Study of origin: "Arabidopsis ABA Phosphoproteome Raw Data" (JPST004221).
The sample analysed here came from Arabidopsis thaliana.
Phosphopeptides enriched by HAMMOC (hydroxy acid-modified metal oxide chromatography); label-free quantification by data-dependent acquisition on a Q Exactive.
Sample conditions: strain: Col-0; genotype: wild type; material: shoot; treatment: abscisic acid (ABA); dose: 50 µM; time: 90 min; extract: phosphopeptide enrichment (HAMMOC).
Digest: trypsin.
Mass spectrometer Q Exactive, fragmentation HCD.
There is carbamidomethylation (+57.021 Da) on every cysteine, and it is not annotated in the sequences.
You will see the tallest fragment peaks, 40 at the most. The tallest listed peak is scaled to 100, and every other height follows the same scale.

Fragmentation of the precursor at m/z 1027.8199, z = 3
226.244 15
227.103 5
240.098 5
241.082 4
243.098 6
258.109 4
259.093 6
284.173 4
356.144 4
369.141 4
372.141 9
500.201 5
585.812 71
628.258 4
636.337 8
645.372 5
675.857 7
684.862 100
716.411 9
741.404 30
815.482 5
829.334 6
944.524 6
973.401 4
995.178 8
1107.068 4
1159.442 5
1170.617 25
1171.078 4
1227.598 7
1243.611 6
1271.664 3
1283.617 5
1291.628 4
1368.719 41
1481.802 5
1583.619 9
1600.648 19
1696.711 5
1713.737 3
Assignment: [+42.0106]-AEEQQNSDQSNGGNVIPTPEEVATFLHK
P(correct): 99%
Runners-up: none in contention
Molecular formula: C130H201N37O50
Calculated monoisotopic mass: 3080.4323 Da
Precursor error: +1.8 ppm
Bonds covered: 15 of 27
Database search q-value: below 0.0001
Order not shown by the fragments: A1-E2, N6-S7, D8-S10, N11-V15, P19-E20, T24-L26, H27-K28
Fragment assignments:
  684.862 y12(2+)
  585.812 y10(2+)
  1368.719 y12
  741.404 y13(2+)
  1170.617 y10
  1600.648 b15
  716.411 y6
  1583.619 b15-17
  372.141 b3
  636.337 y11(2+)
  1227.598 y23(2+)
  675.857 y12-18(2+)
  243.098 b2
  829.334 b7
  944.524 y8
  259.093 internal EE
  1159.442 b10
  1696.711 b16-17
  645.372 y5
  227.103 internal PE
  1481.802 y13
  815.482 y7
  500.201 b4
  240.098 internal EQ-18
  628.258 b5
  258.109 internal EQ
  284.173 y2
  1291.628 y24(2+)
  356.144 internal PEE
  241.082 internal EE-18
  1713.737 b16
  1271.664 y11